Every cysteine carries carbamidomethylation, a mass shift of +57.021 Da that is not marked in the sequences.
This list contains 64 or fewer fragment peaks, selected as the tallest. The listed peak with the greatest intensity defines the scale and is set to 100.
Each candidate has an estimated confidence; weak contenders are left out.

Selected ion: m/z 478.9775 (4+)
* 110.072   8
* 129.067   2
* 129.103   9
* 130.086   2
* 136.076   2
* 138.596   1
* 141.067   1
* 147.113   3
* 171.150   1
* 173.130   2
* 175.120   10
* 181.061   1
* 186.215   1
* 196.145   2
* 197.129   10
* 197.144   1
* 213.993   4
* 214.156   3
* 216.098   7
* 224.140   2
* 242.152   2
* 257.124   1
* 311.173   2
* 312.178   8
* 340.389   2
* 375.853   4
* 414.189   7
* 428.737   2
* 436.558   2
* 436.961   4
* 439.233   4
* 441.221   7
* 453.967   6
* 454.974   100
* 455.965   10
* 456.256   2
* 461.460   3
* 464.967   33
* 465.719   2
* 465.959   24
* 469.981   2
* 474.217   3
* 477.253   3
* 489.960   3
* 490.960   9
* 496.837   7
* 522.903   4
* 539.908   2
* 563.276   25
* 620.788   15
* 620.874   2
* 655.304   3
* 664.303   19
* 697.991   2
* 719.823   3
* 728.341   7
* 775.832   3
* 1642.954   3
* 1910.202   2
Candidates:
#1 QLSQQSDGDRDLQEHR isolated at M+1, probability 85%
#2 none of these, probability 15%
Modifications: none
Chemical formula: C75H122N28O31
Calculated mass: 1910.8831 Da
Intensity explained: 33%
Bond coverage: 9 of 15
Observed mass: 1911.881 Da (M+1 peak)
Annotated peaks: y_9++ (563.276), y_11++ (664.303), y_10++ (620.788), y_1+ (175.120), imm(H) (110.072), y_2+ (312.178), y_12++ (728.341), y_3+ (441.221), y_10+++ (414.189), y_9+++ (375.853), b_4-H2O+ (439.233), b_6-NH3+ (655.304), y_12-NH3++ (719.823), prec-H2O++++ (474.217), y_7++ (477.253), a_2+ (214.156), b_2-H2O+ (224.140), b_2+ (242.152), b_3-H2O+ (311.173)

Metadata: The material is from Homo sapiens. The enzyme used for digestion was trypsin. Note that fragmentation was by HCD.